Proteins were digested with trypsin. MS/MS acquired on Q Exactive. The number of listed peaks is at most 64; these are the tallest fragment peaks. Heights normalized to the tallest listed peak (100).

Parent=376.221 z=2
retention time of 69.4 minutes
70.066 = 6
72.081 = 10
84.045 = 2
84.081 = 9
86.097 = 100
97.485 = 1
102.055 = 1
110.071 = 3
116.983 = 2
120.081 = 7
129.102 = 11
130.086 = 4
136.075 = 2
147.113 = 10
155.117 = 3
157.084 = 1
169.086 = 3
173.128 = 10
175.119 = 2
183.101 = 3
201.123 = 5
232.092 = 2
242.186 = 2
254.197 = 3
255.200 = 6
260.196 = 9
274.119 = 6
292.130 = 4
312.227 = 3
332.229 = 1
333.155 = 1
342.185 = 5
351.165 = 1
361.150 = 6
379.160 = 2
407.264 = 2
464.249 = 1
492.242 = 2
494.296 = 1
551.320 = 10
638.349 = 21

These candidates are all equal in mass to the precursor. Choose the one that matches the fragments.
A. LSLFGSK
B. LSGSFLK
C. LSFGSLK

Candidate B, LSGSFLK.

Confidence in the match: 99%
Peak assignments:
84.081  immonium K-NH3
86.097  immonium L/I
120.081  immonium F
129.102  y1-H2O+
130.086  y1-NH3+
147.113  y1+
173.128  a2+
201.123  b2+
232.092  internal SGS
242.186  y2-H2O+
260.196  y2+
274.119  internal GSF-H2O
292.130  internal GSF
379.160  internal SGSF
407.264  y3+
464.249  a5+
492.242  b5+
494.296  y4+
551.320  y5+
638.349  y6+